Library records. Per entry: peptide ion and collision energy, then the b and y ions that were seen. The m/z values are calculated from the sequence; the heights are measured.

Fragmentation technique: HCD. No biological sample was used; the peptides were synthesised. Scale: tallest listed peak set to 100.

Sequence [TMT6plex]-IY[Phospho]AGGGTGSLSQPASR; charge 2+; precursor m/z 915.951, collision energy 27
175.119 = 25 [y1]
262.151 = 12 [y2]
343.254 = 38 [b1]
430.241 = 100 [y4]
558.299 = 18 [y5]
586.284 = 20 [b2]
645.331 = 23 [y6]
657.321 = 19 [b3]
714.343 = 10 [b4]
758.416 = 10 [y7]
771.364 = 10 [b5]
828.385 = 9 [b6]
845.448 = 5 [y8]
902.469 = 18 [y9]
929.433 = 7 [b7]
986.455 = 6 [b8]
1060.538 = 10 [y11]
1117.560 = 9 [y12]
1174.581 = 15 [y13]
1245.618 = 10 [y14]
1273.603 = 4 [b11]
1401.661 = 29 [b12]
1488.648 = 19 [y15]

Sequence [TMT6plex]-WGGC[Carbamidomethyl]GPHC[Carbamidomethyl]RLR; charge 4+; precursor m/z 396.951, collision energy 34
175.119 = 14 [y1]
247.803 = 3 [y5+++]
280.154 = 11 [y6+++]
288.203 = 4 [y2]
299.161 = 7 [y7+++]
302.671 = 8 [y4++]
352.504 = 5 [y8+++]
371.200 = 27 [y5++]
371.512 = 1 [y9+++]
416.250 = 11 [b1]
419.727 = 54 [y6++]
433.201 = 1 [b9+++]
448.238 = 100 [y7++]
473.271 = 38 [b2]
528.253 = 28 [y8++]
530.292 = 38 [b3]
556.764 = 9 [y9++]
585.274 = 9 [y10++]
604.335 = 2 [y4]
690.323 = 2 [b4]
747.345 = 2 [b5]

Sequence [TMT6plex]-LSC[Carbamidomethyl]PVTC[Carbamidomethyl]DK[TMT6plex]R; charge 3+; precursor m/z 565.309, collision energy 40
175.119 = 100 [y1]
266.692 = 71 [y2++]
343.254 = 21 [b1]
430.286 = 14 [b2]
532.377 = 18 [y2]
552.805 = 12 [y7++]
590.317 = 54 [b3]
632.821 = 8 [y8++]
676.337 = 15 [y9++]
786.438 = 9 [b5]
807.434 = 7 [y4]
908.482 = 12 [y5]
1104.603 = 14 [y7]
1162.543 = 11 [b8]

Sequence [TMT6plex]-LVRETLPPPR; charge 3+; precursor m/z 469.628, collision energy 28
175.119 = 21 [y1]
233.642 = 26 [y4++]
299.716 = 24 [b3++]
343.254 = 2 [b1]
364.237 = 17 [b4++]
369.224 = 10 [y3]
414.761 = 17 [b5++]
442.323 = 5 [b2]
466.277 = 67 [y4]
471.303 = 100 [b6++]
519.829 = 24 [b7++]
532.814 = 2 [y9++]
568.355 = 14 [b8++]
579.361 = 7 [y5]
616.882 = 10 [b9++]
680.409 = 7 [y6]
809.452 = 5 [y7]

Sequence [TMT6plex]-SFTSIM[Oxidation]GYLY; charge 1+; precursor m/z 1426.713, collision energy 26
317.202 = 5 [b1]
464.271 = 9 [b2]
565.318 = 21 [b3]
652.350 = 28 [b4]
662.285 = 3 [y5]
765.434 = 73 [b5]
912.470 = 42 [b6]
969.491 = 24 [b7]
1132.555 = 82 [b8]
1245.639 = 100 [b9]

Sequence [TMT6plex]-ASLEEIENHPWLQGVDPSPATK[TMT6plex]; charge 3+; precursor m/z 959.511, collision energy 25
301.207 = 2 [b1]
376.276 = 6 [y1]
477.323 = 2 [y2]
626.822 = 16 [b9++]
630.366 = 2 [b4]
645.413 = 12 [y4]
675.349 = 4 [b10++]
732.445 = 2 [y5]
759.409 = 4 [b5]
768.388 = 18 [b11++]
812.948 = 39 [y13++]
824.930 = 33 [b12++]
829.498 = 82 [y6]
872.493 = 4 [b6]
881.478 = 4 [y14++]
888.960 = 37 [b13++]
917.470 = 14 [b14++]
938.499 = 8 [y15++]
944.525 = 29 [y7]
967.004 = 35 [b15++]
1001.535 = 8 [b7]
1024.518 = 100 [b16++]
1043.593 = 4 [y8]
1059.563 = 2 [y17++]
1100.615 = 18 [y9]
1115.578 = 10 [b8]
1116.560 = 8 [b18++]
1228.673 = 8 [y10]
1252.637 = 24 [b9]
1288.663 = 2 [y21++]
1341.758 = 6 [y11]
1624.890 = 4 [y13]